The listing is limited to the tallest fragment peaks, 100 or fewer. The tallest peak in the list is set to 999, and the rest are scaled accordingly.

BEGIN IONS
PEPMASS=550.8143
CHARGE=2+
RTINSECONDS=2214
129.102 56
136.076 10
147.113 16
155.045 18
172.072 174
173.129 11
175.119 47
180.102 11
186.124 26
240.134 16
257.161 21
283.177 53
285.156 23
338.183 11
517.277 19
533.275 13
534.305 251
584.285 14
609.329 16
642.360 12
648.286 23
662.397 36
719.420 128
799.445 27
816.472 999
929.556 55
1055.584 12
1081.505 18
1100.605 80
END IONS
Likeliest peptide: GNLPGKPVYR (confident, 99%)
Mods: none
Chemical formula: C50H81N15O13
Monoisotopic mass: 1099.6138 Da
Mass error: +0.2 ppm
Explained intensity: 87%
Bonds covered: 7 of 9
Protein match: SCP domain-containing protein (g.14591, A0A1B6GJA4)
Position in protein: 231-240
Residues the ladder does not order: G1-N2, P7-V8
Annotation: [(816.472, "y7+"), (534.305, "y4+"), (172.072, "b2+"), (719.420, "y6+"), (929.556, "y8+"), (283.177, "int(PGK)"), (175.119, "y1+"), (662.397, "y5+"), (799.445, "y7-NH3+"), (186.124, "int(GK)"), (285.156, "b3+"), (257.161, "a3+"), (517.277, "y4-NH3+"), (155.045, "b2-NH3+"), (642.360, "int(PGKPVY)"), (338.183, "y2+"), (136.076, "Y immonium")]

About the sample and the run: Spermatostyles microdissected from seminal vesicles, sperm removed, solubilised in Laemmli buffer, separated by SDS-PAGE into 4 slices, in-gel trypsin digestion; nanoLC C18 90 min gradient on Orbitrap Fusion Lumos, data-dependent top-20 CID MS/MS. Protein digestion was performed with trypsin. Measured on Orbitrap Fusion Lumos.